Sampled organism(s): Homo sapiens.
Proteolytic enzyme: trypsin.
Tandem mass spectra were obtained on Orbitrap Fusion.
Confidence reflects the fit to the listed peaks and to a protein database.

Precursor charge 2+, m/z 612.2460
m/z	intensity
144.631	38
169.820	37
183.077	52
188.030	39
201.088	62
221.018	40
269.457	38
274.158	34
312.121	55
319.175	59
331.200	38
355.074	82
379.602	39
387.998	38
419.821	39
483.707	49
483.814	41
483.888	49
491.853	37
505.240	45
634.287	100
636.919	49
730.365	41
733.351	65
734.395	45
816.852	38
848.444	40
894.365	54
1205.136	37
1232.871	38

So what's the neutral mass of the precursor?
1222.477 Da. Working: subtract the proton mass 1.00728 from the m/z, then multiply by 2.

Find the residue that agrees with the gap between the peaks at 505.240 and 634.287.
Difference 129.047, in line with glutamate (E) (residue mass 129.043).

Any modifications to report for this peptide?
Yes. What should be reported: carboxymethylation on C4.

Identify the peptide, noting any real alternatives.
1. EAEC[+58.0055]VEADSGR	0.99

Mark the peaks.
183.077 b2-18; 201.088 b2; 312.121 b3-18; 319.175 y3; 505.240 y5; 634.287 y6; 733.351 y7; 894.365 y8

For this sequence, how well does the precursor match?
The theoretical value, m/z 612.2459, yields a relative error of +0.2 ppm.